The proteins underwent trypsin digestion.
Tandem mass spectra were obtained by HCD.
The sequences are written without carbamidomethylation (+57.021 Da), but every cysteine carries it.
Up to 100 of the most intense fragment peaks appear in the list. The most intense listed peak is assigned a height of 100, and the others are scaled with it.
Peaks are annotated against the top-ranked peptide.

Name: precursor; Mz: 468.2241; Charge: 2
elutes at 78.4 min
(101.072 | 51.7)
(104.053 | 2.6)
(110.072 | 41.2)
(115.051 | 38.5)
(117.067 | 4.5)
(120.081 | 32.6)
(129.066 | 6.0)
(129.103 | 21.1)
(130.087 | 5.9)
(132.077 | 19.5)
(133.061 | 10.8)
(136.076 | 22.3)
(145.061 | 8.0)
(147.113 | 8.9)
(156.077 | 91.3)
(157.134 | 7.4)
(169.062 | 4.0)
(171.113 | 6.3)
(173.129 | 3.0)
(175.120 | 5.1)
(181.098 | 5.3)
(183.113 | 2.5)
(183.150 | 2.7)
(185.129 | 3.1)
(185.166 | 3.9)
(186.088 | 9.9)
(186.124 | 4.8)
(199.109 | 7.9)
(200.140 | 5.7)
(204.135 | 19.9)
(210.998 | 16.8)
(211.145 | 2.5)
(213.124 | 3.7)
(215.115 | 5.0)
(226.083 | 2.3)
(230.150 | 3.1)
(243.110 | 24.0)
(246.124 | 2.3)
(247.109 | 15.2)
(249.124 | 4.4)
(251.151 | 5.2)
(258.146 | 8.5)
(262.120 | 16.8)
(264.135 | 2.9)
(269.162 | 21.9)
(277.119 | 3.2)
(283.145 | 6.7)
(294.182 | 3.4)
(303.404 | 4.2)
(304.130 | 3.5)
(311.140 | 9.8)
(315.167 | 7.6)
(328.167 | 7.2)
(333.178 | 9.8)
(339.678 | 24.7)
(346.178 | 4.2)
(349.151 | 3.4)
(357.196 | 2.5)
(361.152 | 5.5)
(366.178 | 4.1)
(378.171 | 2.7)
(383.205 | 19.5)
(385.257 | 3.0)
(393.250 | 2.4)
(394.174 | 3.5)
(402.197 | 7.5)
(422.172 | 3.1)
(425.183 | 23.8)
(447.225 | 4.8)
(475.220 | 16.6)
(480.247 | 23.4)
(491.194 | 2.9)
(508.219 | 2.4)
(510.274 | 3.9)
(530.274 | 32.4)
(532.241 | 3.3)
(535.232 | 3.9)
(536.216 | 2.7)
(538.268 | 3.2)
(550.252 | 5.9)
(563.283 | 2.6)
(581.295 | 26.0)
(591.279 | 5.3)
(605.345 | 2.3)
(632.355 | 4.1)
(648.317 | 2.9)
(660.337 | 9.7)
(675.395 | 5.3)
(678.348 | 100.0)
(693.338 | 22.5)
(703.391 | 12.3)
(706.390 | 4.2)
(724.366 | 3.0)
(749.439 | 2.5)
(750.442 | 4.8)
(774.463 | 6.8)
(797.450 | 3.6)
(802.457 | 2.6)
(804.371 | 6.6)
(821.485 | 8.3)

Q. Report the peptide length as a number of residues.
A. The peptide has 8 residues.

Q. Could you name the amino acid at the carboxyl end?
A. H = histidine.

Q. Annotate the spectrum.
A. y1 +H (156.077); y2 +I (269.162); y3 +N (383.205); y4 +F (530.274); y5 +Y (693.338); b2 +GG (115.051); b3 +Q (243.110); y2-H2O (251.151); y3-NH3 (366.178); y6-NH3 (804.371); b3-NH3 (226.083); b5-H2O (535.232); b5-NH3 (536.216); a3 (215.115); int. GQY (349.151); int. YFN (425.183); int. YFNI (538.268); Q immonium (101.072); H immonium (110.072); F immonium (120.081); Y immonium (136.076)

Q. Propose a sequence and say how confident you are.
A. GGQYFNIH (prob. 99%)

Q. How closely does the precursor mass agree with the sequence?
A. Referenced to the computed m/z of 468.2221, the error is +4.2 ppm.